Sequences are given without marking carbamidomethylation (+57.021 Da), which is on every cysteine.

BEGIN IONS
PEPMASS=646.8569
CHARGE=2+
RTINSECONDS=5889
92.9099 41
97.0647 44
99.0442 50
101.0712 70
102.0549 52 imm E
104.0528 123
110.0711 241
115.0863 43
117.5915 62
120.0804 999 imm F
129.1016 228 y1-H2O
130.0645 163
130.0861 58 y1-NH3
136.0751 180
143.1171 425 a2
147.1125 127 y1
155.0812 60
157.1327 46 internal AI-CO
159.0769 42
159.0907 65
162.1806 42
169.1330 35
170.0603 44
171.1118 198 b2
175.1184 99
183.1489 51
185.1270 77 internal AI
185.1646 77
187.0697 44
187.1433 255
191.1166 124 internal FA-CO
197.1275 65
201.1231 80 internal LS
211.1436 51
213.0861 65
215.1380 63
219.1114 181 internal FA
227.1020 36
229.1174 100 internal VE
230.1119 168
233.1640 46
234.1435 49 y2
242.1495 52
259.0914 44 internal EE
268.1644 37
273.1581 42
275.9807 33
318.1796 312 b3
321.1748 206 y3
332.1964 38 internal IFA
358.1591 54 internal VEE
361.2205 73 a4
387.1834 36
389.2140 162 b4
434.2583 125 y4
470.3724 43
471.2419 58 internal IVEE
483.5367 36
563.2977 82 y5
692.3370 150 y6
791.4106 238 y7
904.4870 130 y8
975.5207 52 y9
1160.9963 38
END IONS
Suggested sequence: GIFAIVEELSSK
Estimated probability: 99%
Other contenders: none in contention
Calculated monoisotopic mass: 1291.7024 Da | Mass error: -2.4 ppm | Explained intensity: 63% | Bonds covered: 10 of 11 | Protein's organism: Nitrospira moscoviensis | Neutral mass: 1291.699 Da

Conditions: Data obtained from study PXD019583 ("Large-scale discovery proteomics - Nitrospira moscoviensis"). The specimen is from Nitrospira moscoviensis. The sample: run type: fraction series; strain: M-1; genome: NZ_CP011801.1; material: cells; medium: NOB mineral salts medium with nitrite; setting: membrane bioreactor, steady state; extract: soluble protein fraction, high pH reversed-phase fractionated; fraction: high pH fraction 6. The protease here was trypsin. Instrument | Q Exactive.